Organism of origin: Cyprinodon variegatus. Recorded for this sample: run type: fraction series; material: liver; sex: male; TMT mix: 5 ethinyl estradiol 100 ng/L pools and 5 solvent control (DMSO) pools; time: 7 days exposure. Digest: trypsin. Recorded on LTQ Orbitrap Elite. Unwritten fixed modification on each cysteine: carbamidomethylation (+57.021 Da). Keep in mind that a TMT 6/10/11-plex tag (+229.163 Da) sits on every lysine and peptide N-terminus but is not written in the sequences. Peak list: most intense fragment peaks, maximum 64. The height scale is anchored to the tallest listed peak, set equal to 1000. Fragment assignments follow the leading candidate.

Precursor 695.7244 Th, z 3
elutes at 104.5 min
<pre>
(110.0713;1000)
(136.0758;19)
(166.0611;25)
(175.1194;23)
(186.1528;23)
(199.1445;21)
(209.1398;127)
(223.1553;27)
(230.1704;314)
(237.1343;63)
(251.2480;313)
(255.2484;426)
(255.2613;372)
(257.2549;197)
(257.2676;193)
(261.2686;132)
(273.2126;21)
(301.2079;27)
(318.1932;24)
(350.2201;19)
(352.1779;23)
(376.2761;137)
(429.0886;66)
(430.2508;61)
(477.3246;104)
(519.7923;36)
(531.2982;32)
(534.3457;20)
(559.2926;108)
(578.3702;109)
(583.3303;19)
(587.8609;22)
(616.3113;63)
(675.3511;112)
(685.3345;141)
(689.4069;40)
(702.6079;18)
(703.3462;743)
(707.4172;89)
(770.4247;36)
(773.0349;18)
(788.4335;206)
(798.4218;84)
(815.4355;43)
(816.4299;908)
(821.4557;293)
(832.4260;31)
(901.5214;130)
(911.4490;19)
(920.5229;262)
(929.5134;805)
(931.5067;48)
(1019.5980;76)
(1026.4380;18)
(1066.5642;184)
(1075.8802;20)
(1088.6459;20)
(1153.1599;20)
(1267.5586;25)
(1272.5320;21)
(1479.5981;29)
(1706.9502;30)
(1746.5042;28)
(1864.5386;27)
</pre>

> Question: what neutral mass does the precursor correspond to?
2084.151 Da, where the mass equals 3 times (m/z − 1.00728).

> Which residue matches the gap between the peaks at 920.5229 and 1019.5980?
Subtraction gives 99.0751, which matches the residue mass of valine (V) (99.0684).

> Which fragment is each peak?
{"y1": 376.2761, "y2": 477.3246, "y3": 578.3702, "y4": 707.4172, "y5": 821.4557, "y6": 920.5229, "y7": 1019.5980, "b1": 301.2079, "b2": 430.2508, "b3": 559.2926, "b4": 616.3113, "b5": 703.3462, "b6": 816.4299, "b7": 929.5134, "b8": 1066.5642, "b9^2": 583.3303, "y4-18": 689.4069, "b5-18": 685.3345, "b6-18": 798.4218, "a1": 273.2126, "a3": 531.2982, "a5": 675.3511, "a6": 788.4335, "a7": 901.5214, "internal VV": 199.1445, "internal HV-28": 209.1398, "internal HV": 237.1343, "internal LHV": 350.2201, "imm H": 110.0713, "intact tag": 230.1704}

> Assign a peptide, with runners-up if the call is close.
AEEGSLLHVVNETTK
ID confidence: 99%
Competing matches: none close